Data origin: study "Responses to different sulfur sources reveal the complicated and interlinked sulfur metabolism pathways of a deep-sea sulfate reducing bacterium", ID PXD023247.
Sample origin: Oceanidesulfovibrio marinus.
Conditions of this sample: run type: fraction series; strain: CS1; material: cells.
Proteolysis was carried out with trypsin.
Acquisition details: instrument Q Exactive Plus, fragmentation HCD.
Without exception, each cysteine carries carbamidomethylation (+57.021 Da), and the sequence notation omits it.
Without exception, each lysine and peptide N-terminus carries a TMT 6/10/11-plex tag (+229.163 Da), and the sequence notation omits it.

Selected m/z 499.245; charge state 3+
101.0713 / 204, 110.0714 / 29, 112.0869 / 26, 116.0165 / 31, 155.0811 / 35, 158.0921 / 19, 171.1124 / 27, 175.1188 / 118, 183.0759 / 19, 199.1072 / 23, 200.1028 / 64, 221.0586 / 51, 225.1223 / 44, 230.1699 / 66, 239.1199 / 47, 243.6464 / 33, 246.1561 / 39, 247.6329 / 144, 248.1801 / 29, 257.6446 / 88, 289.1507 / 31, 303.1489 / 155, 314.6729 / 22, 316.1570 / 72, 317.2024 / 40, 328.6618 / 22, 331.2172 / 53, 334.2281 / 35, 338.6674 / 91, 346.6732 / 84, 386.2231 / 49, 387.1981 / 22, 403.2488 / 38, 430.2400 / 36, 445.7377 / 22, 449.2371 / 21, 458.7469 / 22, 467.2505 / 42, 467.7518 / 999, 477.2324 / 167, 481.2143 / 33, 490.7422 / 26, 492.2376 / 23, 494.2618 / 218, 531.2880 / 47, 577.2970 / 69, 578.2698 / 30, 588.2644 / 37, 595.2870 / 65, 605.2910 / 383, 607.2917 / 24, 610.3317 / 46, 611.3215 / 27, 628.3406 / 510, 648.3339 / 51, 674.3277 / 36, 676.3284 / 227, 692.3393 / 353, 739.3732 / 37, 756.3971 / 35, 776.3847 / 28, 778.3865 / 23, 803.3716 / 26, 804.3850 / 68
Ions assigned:
y1 +R: 175.1188
y2 +A: 246.1561
y5 +TTM[+15.9949]: 595.2870
y6 +P: 692.3393
y6++: 346.6732
b1 +S: 317.2024
b2 +C: 477.2324
b3 +Q: 605.2910
b4 +A: 676.3284
b5 +Q: 804.3850
y1-NH3: 158.0921
y4-CH4SO: 430.2400
y5-CH4SO: 531.2880
y6-CH4SO: 628.3406
y6-H2O: 674.3277
y6-CH4SO++: 314.6729
y7-CH4SO: 756.3971
y7-NH3: 803.3716
b3-NH3: 588.2644
a2: 449.2371
a3: 577.2970
a4: 648.3339
imm(Q): 101.0713
imm(R-NH3): 112.0869
intact tag: 230.1699
Possible peptides:
* SCQAQPTTM[+15.9949]AR (99%)
Modifications: oxidation on M9
Intensity explained: 49%
Bonds covered: 8 of 10
Protein's organism: Bos taurus
Precursor neutral mass: 1494.713 Da